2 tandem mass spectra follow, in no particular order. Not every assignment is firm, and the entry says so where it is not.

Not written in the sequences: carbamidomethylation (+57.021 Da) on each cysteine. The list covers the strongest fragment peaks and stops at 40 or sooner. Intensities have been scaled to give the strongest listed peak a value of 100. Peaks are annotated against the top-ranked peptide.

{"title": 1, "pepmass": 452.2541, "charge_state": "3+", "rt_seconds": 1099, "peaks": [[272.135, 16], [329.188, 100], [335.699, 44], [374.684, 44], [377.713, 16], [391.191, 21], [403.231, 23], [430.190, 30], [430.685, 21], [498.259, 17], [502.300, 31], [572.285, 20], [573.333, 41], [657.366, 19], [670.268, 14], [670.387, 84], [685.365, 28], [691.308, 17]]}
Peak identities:
670.387,y6
335.699,y6++
573.333,y5
502.300,y4
685.365,b6
403.231,y3
572.285,b5
657.366,a6
272.135,b2
First choice: RN[Deamidated]KDGIPAVVER (0.95)
Chemical formula: C57H99N19O19
Mass error: +3.0 ppm
Protein match: Large ribosomal subunit protein uL2 (rplB, P60424)
Position in protein: 69-80

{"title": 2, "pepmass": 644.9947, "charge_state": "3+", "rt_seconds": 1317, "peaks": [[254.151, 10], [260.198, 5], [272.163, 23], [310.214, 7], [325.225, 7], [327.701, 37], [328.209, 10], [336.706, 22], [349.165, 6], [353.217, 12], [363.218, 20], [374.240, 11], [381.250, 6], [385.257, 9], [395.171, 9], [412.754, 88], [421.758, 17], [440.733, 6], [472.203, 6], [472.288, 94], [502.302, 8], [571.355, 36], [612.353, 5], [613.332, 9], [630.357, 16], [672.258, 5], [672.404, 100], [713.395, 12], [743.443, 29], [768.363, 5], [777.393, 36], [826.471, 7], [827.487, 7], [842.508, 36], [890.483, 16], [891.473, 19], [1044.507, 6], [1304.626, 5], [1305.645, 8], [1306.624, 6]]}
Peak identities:
777.393,y6
630.357,y5
890.483,y7
713.395,y6-CH4SO
374.240,y3
613.332,y5-NH3
502.302,y4
310.214,b3-H2O
381.250,b4-H2O
1304.626,y11
260.198,y2
First choice: LITATEN[Deamidated]GNQLM[Oxidation]QQNIK (0.75); else LITATENGN[Deamidated]QLM[Oxidation]QQNIK (0.10)
Protein match: Mechanosensitive channel MscK (mscK, P77338)
Position in protein: 301-317

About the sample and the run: Species of origin: Escherichia coli. Digestion enzyme: trypsin. The instrument used was Orbitrap Exploris 480.